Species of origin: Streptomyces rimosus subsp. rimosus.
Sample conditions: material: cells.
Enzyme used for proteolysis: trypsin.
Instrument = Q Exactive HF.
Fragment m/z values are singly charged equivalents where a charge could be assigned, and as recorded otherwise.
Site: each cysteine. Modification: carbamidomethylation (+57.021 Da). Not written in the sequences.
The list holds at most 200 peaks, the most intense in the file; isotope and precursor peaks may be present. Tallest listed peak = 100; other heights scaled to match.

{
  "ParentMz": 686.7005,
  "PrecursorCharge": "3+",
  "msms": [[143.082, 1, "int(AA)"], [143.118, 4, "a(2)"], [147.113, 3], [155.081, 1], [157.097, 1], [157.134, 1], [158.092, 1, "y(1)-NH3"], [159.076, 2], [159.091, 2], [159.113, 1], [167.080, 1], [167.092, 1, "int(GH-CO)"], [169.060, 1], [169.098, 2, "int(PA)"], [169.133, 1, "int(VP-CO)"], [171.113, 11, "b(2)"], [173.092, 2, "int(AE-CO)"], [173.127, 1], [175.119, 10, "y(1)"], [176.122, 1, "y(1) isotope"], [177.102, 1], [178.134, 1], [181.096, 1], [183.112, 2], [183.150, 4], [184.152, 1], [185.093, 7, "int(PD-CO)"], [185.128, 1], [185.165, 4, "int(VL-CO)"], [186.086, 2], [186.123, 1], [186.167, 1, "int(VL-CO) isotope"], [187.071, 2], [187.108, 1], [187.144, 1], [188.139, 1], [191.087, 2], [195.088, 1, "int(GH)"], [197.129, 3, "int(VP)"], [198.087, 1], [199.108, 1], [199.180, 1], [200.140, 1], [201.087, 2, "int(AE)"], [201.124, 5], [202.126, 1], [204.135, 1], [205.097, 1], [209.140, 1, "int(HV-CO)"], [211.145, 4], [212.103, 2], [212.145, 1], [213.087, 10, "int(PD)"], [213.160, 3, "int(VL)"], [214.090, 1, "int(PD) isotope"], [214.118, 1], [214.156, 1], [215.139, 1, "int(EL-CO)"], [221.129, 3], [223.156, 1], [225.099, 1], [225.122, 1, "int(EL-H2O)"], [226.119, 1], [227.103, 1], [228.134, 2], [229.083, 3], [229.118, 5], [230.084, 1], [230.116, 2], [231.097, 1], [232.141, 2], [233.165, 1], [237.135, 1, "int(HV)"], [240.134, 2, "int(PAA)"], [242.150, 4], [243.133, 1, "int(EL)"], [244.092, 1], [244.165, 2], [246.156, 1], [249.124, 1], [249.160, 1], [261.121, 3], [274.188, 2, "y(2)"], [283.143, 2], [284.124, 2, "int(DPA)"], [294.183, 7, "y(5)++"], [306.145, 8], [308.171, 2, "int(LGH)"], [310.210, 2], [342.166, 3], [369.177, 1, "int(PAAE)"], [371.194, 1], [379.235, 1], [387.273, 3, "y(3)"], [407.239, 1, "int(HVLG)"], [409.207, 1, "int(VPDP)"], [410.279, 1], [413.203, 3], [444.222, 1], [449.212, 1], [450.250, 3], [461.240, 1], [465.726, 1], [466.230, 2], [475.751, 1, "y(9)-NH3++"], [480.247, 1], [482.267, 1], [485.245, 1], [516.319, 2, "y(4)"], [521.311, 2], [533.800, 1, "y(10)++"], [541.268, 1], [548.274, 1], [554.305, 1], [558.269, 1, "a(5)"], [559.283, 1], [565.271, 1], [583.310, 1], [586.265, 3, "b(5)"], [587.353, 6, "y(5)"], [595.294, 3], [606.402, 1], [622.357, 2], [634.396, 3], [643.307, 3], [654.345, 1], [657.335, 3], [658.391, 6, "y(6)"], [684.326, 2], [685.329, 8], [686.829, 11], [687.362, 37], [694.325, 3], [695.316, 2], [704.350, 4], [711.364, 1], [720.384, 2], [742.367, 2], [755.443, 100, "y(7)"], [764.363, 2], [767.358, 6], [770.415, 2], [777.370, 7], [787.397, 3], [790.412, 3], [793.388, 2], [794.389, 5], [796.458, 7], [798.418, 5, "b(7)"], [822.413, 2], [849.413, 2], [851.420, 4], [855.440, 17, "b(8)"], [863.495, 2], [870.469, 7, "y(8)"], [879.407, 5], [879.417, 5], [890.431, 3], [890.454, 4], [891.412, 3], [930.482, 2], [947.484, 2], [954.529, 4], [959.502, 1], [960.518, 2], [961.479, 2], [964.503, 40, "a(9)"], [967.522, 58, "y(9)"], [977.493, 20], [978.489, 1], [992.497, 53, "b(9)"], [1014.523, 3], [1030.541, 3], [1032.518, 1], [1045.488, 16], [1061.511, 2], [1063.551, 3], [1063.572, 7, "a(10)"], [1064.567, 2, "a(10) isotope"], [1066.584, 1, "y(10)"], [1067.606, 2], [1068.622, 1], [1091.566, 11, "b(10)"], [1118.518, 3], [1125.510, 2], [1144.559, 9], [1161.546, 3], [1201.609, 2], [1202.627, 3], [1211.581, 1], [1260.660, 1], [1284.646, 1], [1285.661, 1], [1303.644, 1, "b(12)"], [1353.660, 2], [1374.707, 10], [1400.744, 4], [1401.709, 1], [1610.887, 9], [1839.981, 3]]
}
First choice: IGYDHVLGHVPDPAAELVR [0.99]
Mods: none; Molecular formula: C93H144N26O27; Error: +5.0 ppm; Backbone bonds with an ion: 14 of 18; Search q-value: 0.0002; Protein match: Beta-lactamase hydrolase-like protein (blh, A0ABY3Z540); Protein positions: 356-374; Species: Streptomyces rimosus; Order taken from the database: I1-G2, Y3-H5, V6-L7